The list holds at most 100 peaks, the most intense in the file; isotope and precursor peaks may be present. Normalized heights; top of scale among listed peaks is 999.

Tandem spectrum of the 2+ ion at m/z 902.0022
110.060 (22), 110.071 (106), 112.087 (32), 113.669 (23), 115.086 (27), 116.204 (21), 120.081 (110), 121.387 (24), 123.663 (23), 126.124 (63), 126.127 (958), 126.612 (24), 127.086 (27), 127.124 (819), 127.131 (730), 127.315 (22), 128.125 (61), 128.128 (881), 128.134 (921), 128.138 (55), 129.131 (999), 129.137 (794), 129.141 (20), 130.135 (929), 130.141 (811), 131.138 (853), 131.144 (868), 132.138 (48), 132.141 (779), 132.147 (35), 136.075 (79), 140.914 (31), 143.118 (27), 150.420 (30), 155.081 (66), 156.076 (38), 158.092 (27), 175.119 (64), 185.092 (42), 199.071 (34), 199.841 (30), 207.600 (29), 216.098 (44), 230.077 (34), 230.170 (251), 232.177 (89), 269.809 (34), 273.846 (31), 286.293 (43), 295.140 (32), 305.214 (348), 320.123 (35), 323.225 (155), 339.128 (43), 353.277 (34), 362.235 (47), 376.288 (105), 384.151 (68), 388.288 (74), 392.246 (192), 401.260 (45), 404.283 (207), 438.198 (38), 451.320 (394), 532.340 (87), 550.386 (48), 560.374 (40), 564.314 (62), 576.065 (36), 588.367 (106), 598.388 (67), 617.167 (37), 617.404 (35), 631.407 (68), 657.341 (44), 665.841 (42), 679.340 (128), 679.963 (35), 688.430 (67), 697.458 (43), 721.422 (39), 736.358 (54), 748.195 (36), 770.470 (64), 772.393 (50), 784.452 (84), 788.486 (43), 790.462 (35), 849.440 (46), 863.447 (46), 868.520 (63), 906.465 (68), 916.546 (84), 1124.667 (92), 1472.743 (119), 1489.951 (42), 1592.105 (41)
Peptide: [+304.2071]-VC[+57.0215]N[+0.9840]GIGIGEFK[+304.2071]
P(correct): 0.99
Modified residues: a TMTpro tag on the N-terminus, carbamidomethylation on C2, deamidation on N3 and a TMTpro tag on K11 | Error: +0.3 ppm | Matched intensity: 78% | Backbone bonds with an ion: 9 of 10 | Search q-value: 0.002 | Source protein: Epidermal growth factor receptor (Egfr, Q01279) | Species: Mus musculus | Observed mass: 1801.990 Da | Order not fixed by the main ion series: G8-E9
Matched peaks: imm F at 120.081, tag reporter at 126.124, tag reporter at 126.127, tag reporter at 127.124, tag reporter at 127.131, tag reporter at 128.125, tag reporter at 128.128, tag reporter at 128.134, tag reporter at 128.138, tag reporter at 129.131, tag reporter at 129.137, tag reporter at 129.141, tag reporter at 130.135, tag reporter at 130.141, tag reporter at 131.138, tag reporter at 131.144, tag reporter at 132.138, tag reporter at 132.141, tag reporter at 132.147, whole tag at 305.214, a1+ at 376.288, b1+ at 404.283, y1+ at 451.320, b2+ at 564.314, y2+ at 598.388, b3+ at 679.340, b4+ at 736.358, y4+ at 784.452, b5+ at 849.440, b6+ at 906.465, y8+ at 1124.667

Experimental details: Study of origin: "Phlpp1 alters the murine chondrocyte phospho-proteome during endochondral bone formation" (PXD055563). Origin (species): Mus musculus. Recorded for this sample: material: chondrocytes; extract: total protein (unenriched); fraction: 06. Proteins were proteolysed with trypsin. Tandem mass spectra were obtained on Orbitrap Fusion Lumos.